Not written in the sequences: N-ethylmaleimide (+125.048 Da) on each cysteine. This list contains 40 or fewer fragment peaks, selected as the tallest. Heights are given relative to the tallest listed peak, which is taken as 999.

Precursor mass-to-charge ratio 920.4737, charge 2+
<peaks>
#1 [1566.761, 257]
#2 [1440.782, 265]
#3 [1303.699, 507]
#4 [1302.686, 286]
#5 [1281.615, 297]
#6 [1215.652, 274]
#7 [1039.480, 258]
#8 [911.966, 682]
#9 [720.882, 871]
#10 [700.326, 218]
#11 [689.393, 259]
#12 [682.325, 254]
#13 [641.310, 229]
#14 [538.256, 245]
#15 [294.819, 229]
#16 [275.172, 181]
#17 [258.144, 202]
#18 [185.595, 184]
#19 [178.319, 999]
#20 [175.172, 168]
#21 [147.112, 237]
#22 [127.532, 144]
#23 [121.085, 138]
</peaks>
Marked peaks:
y1 147.112
y2-NH3 258.144
y2 275.172
b5 538.256
b7 682.325
y6 689.393
p-NH3++ 911.966
y12 1215.652
y13 1302.686
Potential peptides:
  SAIEHSGGLADLETALQK 90%
Modifications: none
Elemental formula: C78H130N22O29
Calculated monoisotopic mass: 1838.9374 Da
Precursor error: -2.5 ppm
Share of listed intensity explained: 35%
Source protein: BY PROTMAP: gi|647397490|emb|CDR40527.1| RHTO0S05e04566g1_1 [Rhodosporidium toruloides] (FGENESH: predicted gene_6.354, A0A0K3CK21)
Residues: 519-536
Taxon: Rhodotorula toruloides
Precursor neutral mass: 1838.933 Da

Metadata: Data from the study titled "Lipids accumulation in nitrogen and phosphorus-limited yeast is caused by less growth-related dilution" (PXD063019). The study covers Yarrowia lipolytica and Rhodotorula toruloides. Sample conditions: strain: IFO0880; material: cells; method: label-free data-dependent acquisition, Orbitrap Fusion Lumos. Enzyme used for proteolysis: trypsin. Method used for fragmentation: HCD.